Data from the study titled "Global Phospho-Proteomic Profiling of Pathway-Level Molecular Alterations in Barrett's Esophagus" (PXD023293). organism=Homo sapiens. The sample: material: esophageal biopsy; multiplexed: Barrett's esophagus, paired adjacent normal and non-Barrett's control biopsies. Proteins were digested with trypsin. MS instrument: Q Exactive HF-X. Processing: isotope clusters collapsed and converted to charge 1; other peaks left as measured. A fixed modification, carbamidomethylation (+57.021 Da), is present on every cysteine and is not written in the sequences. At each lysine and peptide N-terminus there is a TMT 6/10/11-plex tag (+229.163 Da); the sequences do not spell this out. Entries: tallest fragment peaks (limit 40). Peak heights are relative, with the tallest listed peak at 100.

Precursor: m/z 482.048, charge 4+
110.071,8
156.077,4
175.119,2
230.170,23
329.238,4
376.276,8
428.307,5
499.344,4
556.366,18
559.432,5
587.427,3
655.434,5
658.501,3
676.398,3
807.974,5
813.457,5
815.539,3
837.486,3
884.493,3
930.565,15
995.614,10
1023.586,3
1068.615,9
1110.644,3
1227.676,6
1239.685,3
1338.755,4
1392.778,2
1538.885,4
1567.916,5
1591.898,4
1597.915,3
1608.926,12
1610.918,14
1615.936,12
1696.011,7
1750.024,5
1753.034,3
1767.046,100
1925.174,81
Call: KVEDMMKK, fairly high
Elemental formula: C74[13C]16H157N15[15N]4O21S2
Monoisotopic mass: 1924.1661 Da
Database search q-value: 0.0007
From protein: Elongation factor 2 (EEF2, P13639)
Residues: 252-259
Species: Homo sapiens
Order not shown by the fragments: M5-K7
Fragment assignments:
110.071,8 <?>
156.077,4 <?>
175.119,2 <?>
230.170,23 <intact tag>
329.238,4 <?>
376.276,8 <y1+>
428.307,5 <?>
499.344,4 <?>
556.366,18 <?>
559.432,5 <a1+>
587.427,3 <b1+>
655.434,5 <?>
658.501,3 <a2+>
676.398,3 <?>
807.974,5 <?>
813.457,5 <?>
815.539,3 <b3+>
837.486,3 <?>
884.493,3 <?>
930.565,15 <b4+>
995.614,10 <y4+>
1023.586,3 <?>
1068.615,9 <?>
1110.644,3 <y5+>
1227.676,6 <?>
1239.685,3 <y6+>
1338.755,4 <y7+>
1392.778,2 <?>
1538.885,4 <?>
1567.916,5 <?>
1591.898,4 <?>
1597.915,3 <?>
1608.926,12 <?>
1610.918,14 <?>
1615.936,12 <?>
1696.011,7 <?>
1750.024,5 <?>
1753.034,3 <?>
1767.046,100 <?>
1925.174,81 <parent+>